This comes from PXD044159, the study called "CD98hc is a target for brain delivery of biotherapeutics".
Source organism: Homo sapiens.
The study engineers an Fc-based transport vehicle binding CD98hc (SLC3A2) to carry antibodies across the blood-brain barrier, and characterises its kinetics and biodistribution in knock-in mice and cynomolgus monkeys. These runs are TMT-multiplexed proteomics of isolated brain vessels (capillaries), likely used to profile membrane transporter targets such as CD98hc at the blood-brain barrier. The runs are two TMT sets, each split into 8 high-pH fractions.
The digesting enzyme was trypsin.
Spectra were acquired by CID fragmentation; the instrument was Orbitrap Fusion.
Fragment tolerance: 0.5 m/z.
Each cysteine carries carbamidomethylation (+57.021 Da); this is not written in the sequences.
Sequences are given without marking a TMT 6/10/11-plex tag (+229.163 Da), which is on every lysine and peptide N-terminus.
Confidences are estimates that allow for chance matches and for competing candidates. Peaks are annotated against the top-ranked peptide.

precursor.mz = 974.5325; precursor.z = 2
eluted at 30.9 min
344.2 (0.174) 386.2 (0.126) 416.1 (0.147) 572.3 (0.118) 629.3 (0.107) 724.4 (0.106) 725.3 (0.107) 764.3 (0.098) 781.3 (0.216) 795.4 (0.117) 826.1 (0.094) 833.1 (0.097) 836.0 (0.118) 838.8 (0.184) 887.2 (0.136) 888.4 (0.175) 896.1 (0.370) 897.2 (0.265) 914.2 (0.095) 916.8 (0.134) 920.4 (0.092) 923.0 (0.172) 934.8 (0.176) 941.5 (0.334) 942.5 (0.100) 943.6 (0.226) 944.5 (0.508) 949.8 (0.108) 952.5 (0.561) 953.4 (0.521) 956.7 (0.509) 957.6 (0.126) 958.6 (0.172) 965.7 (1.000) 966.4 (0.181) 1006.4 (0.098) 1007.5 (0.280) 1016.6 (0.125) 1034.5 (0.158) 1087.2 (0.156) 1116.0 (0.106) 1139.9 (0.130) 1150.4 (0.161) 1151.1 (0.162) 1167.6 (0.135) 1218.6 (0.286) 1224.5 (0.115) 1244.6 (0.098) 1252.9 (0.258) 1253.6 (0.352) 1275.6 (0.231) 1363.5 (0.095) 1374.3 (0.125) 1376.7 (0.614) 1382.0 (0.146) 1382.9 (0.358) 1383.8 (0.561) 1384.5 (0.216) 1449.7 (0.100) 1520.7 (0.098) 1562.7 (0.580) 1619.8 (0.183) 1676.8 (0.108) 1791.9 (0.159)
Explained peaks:
prec-18^2: 965.7
y16: 1376.7
y18: 1562.7
y14: 1218.6
y15: 1275.6
a8: 943.6
y9: 781.3
b16: 1619.8
y12: 1034.5
b10: 1167.6
b1: 386.2
b3: 572.3
b11: 1224.5
b17: 1676.8
b14^2: 725.3
y8: 724.4
b14: 1449.7
b15: 1520.7
Sequences that fit:
#1 RGETGPSGPVGPAGAVGPR - 99%
Modifications: only the fixed ones
Elemental formula: C80[13C]4H139N26[15N]O26
Monoisotopic mass: 1947.0489 Da
Error: +0.8 ppm
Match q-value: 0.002
Protein: Collagen alpha-2(I) chain (COL1A2, P08123)
Protein positions: 978-996
Taxon: Homo sapiens
Neutral mass: 1947.050 Da
Residues the ladder does not order: G2-E3, P6-S7, G8-V10, P12-G14, P18-R19